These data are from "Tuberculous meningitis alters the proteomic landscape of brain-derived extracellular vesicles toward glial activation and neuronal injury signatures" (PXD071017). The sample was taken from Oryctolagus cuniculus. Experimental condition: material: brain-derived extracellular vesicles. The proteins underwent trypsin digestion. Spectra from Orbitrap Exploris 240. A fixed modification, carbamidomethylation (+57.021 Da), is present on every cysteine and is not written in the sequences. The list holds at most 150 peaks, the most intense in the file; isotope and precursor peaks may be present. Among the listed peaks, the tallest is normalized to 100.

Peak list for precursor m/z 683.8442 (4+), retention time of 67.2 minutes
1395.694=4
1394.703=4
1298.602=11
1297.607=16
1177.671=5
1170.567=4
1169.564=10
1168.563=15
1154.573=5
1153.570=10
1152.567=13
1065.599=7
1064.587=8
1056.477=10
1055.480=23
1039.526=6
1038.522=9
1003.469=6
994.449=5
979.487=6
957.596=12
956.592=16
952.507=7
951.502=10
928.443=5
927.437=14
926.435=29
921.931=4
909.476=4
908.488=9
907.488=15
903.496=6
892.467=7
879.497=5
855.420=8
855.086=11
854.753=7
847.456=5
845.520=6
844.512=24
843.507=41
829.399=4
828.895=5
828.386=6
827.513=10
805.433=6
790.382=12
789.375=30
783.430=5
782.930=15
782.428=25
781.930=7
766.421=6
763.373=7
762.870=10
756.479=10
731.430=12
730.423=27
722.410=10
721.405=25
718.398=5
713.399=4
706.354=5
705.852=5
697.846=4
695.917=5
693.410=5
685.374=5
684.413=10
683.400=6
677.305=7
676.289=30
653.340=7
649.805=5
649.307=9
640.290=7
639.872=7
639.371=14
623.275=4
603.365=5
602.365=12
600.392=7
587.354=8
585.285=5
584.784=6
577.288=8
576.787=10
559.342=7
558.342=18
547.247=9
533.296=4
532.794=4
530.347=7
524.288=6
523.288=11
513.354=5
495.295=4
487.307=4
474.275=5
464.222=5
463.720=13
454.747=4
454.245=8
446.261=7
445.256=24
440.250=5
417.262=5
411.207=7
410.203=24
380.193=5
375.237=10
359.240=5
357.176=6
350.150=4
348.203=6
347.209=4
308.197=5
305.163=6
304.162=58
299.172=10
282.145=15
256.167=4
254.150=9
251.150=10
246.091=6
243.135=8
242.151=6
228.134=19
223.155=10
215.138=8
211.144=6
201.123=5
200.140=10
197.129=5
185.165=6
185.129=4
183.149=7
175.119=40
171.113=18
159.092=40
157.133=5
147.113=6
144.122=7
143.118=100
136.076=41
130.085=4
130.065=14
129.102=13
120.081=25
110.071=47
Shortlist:
1) GLPPLHIYWMNIELEHIEQDER, very high
Modified residues: none; Molecular formula: C124H186N32O36S; Calculated mass: 2731.3428 Da; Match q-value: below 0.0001; Species: Oryctolagus cuniculus; Measured neutral mass: 2731.348 Da
Assignments: 175.119 y1; 304.162 y2; 547.247 y4; 676.289 y5; 789.375 y6; 926.435 y7; 463.720 y7(2+); 1055.480 y8; 1168.563 y9; 584.784 y9(2+); 1297.607 y10; 649.307 y10(2+); 705.852 y11(2+); 762.870 y12(2+); 828.386 y13(2+); 854.753 y20(3+); 171.113 b2; 994.449 y15-NH3(2+); 347.209 b4-H2O; 143.118 a2; 183.149 LP-CO internal; 200.140 NI-CO internal; 211.144 LP internal; 215.138 IE-CO internal; 223.155 LH-CO internal; 228.134 NI internal; 243.135 IE internal; 246.091 MN internal; 251.150 LH internal; 308.197 LPP internal; 348.203 PLH internal; 350.150 YW internal; 357.176 NIE internal; 380.193 LEH internal; 445.256 PPLH internal; 558.342 PPLHI internal; 721.405 PPLHIY internal; 110.071 H immonium; 136.076 Y immonium; 159.092 W immonium; 144.122 a2 isotope; 305.163 y2 isotope; 446.261 PPLH internal isotope; 464.222 y7(2+) isotope; 559.342 PPLHI internal isotope; 585.285 y9(2+) isotope; 649.805 y10(2+) isotope; 706.354 y11(2+) isotope; 722.410 PPLHIY internal isotope; 763.373 y12(2+) isotope; 790.382 y6 isotope; 855.086 y20(3+) isotope; 855.420 y20(3+) 2nd isotope; 927.437 y7 isotope; 928.443 y7 2nd isotope; 1056.477 y8 isotope; 1169.564 y9 isotope; 1170.567 y9 2nd isotope; 1298.602 y10 isotope